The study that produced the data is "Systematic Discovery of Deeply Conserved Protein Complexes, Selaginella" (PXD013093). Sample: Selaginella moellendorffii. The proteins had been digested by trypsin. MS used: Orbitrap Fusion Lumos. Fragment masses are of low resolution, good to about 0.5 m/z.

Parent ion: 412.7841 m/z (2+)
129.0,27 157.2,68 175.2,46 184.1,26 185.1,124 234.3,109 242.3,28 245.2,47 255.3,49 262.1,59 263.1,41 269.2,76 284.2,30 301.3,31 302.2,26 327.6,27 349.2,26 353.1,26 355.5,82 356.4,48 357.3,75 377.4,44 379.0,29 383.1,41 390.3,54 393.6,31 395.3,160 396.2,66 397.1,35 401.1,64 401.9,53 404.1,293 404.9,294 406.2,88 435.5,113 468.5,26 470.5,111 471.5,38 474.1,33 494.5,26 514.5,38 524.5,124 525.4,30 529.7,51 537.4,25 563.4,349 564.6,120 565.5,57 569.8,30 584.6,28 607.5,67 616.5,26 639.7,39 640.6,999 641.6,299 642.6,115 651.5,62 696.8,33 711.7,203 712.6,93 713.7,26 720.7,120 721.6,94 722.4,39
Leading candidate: IAGLIPIK
Estimated probability: 99%
PTMs: none; Precursor error: +0.6 ppm; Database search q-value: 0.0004; Order taken from the database: G3-L4, P6-K8
Assigned peaks:
- 357.3: y3
- 470.5: y4
- 640.6: y6
- 711.7: y7
- 185.1: b2
- 355.5: b4
- 468.5: b5
- 157.2: a2
- 404.1: precursor-H2O++
- 471.5: y4 isotope
- 641.6: y6 isotope
- 712.6: y7 isotope